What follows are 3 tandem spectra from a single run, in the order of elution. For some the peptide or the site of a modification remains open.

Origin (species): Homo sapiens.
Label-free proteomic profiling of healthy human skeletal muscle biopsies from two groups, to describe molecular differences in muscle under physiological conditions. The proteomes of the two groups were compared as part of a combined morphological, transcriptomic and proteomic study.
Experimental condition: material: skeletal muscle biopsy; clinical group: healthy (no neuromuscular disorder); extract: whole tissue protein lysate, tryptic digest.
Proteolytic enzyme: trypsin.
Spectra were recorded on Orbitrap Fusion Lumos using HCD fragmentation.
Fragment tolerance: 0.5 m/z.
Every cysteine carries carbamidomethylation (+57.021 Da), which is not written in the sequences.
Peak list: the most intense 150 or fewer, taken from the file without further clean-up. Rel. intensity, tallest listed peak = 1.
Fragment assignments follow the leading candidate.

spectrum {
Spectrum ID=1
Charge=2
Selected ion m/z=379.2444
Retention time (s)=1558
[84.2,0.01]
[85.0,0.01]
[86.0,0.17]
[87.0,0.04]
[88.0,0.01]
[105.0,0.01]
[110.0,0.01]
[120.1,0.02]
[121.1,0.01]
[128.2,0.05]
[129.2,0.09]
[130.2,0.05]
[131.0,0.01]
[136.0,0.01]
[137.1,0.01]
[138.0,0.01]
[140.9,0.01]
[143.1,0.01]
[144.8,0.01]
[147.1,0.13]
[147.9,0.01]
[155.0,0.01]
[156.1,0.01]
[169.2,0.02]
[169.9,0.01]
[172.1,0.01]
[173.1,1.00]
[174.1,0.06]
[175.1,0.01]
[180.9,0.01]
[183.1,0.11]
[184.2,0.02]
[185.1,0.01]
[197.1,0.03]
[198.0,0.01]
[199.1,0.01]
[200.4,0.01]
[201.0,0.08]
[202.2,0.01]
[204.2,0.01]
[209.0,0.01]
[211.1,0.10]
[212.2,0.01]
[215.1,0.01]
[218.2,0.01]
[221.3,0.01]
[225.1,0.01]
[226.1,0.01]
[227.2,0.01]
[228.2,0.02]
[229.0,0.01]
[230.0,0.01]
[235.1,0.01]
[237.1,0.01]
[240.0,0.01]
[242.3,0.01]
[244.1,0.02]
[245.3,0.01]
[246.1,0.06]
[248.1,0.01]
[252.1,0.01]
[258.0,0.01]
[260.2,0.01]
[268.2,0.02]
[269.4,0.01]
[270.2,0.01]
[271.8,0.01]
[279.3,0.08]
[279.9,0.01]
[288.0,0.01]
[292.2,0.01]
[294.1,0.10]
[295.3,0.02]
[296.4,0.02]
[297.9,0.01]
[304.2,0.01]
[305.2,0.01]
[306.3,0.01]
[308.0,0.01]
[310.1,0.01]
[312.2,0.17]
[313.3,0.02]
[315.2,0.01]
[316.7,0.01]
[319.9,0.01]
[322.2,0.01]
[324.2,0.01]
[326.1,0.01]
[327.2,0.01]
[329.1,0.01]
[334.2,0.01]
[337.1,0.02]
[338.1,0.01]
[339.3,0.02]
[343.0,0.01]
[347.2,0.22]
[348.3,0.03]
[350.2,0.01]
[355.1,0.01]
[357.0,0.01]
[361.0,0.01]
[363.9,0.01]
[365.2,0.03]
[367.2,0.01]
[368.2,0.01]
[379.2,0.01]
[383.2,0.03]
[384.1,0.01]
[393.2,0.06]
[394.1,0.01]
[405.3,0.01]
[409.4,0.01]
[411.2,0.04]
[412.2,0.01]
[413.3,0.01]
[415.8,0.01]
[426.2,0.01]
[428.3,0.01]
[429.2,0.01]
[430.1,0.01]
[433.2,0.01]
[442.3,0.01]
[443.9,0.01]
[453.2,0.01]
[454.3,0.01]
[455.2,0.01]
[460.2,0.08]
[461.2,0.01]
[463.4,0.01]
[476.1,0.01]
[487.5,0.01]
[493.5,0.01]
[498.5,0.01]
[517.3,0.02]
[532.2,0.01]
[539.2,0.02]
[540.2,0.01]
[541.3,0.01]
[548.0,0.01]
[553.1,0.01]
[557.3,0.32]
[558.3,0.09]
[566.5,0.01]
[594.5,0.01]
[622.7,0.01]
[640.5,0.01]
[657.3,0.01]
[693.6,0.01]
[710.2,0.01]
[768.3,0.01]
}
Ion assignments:
86.0 → Imm-L/I
147.1 → y1
173.1 → a2
183.1 → b2-H2O
201.0 → b2
246.1 → y2
279.3 → y5++
347.2 → y3
383.2 → a4
393.2 → b4-H2O
394.1 → b4-H2O isotope
411.2 → b4
412.2 → b4 isotope
460.2 → y4
461.2 → y4 isotope
539.2 → y5-H2O
540.2 → y5-H2O isotope
557.3 → y5
558.3 → y5 isotope
Candidates:
#1 SIPITVK (85%)
Error: -0.4 ppm
Bonds covered: 5 of 6
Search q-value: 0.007
Precursor neutral mass: 756.474 Da
Residues whose order the peaks leave open: S1-I2

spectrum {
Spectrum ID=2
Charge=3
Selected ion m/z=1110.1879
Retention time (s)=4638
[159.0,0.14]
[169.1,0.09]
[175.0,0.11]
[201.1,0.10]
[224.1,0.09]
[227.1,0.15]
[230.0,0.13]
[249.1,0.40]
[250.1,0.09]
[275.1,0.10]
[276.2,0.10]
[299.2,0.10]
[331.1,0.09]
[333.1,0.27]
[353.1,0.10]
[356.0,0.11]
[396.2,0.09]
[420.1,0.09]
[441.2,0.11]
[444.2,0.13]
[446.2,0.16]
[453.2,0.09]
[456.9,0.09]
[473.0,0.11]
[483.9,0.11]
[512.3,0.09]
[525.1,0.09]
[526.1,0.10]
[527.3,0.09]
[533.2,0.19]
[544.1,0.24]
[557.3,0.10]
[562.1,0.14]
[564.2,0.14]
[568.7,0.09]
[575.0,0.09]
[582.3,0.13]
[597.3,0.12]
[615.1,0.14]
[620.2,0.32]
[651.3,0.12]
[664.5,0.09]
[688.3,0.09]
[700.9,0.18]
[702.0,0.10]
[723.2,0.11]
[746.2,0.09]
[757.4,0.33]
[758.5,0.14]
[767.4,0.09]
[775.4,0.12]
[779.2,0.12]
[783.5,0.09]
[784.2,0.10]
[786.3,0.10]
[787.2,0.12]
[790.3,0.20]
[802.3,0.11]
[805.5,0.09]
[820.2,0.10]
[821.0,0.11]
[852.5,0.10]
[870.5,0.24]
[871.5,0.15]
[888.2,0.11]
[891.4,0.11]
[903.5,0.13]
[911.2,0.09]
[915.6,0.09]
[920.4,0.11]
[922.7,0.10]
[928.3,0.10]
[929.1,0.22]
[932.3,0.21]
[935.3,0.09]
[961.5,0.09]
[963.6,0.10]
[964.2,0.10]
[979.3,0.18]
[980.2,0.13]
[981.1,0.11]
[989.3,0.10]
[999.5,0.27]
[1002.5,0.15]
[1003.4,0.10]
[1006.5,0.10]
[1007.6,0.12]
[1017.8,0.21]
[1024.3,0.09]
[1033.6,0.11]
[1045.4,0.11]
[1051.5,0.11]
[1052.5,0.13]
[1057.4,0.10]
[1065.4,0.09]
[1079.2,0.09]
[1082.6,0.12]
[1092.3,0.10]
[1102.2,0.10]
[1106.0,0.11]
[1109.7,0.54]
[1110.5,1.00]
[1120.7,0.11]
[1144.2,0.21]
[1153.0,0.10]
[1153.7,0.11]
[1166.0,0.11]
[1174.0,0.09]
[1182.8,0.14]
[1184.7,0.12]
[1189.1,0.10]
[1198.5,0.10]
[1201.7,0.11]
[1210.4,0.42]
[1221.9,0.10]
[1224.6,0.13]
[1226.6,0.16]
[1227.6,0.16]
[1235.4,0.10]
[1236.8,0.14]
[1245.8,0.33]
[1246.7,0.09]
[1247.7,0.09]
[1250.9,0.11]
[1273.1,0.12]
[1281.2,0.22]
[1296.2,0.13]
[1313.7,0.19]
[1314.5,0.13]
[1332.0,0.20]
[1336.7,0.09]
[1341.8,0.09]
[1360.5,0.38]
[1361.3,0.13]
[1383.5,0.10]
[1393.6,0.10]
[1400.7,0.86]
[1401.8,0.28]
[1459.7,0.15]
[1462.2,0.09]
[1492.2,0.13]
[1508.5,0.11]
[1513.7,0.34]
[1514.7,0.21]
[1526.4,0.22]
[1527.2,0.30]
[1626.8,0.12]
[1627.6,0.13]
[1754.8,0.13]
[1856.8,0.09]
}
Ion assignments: no assignments
Candidates: unassigned
Precursor neutral mass: 3327.542 Da

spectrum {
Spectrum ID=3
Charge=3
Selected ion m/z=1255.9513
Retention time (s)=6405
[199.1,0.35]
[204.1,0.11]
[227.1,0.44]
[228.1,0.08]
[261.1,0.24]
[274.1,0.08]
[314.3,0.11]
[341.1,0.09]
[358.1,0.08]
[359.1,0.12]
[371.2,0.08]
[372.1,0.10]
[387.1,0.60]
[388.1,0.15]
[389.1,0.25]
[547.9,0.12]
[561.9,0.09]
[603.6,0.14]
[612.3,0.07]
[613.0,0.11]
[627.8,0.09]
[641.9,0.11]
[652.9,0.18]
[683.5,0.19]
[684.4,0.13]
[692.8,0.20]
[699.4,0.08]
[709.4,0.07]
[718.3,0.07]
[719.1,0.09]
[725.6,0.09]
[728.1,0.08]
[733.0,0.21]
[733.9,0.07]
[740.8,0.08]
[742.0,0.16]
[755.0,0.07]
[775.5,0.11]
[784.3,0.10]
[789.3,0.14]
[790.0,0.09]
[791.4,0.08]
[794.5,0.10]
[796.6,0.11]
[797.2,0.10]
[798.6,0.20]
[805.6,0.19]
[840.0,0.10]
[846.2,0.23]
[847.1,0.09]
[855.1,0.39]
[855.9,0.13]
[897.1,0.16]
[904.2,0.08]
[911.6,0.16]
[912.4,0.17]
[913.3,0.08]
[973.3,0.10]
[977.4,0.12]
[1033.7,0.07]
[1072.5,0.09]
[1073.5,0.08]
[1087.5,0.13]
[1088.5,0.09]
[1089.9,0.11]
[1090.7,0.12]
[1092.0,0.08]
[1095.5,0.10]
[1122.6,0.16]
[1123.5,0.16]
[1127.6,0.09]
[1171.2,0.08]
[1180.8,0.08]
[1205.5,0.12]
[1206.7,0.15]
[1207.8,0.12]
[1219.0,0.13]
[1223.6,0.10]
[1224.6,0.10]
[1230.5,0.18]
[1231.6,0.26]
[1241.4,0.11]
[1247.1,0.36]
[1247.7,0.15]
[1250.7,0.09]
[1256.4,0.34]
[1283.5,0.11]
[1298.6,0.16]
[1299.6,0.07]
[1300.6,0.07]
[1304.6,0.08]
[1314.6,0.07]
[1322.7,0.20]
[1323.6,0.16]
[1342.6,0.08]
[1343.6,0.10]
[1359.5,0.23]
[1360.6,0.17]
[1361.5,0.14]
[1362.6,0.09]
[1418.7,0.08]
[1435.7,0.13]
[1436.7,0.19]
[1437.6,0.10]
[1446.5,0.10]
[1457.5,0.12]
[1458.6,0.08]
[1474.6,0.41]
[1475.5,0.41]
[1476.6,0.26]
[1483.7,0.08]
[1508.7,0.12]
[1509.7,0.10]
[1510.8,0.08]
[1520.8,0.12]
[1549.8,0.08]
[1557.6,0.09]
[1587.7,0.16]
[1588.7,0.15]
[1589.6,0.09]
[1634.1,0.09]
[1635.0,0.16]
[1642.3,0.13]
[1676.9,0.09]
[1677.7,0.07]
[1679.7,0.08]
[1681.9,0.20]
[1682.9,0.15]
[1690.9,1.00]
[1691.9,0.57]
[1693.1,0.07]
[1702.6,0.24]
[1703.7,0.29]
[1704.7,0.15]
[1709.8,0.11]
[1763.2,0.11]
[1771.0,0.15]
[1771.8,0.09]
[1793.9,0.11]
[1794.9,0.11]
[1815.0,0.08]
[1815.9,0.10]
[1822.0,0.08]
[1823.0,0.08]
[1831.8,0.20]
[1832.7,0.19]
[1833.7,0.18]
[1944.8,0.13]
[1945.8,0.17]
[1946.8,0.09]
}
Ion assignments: no assignments
Candidates: not identified
Precursor neutral mass: 3764.832 Da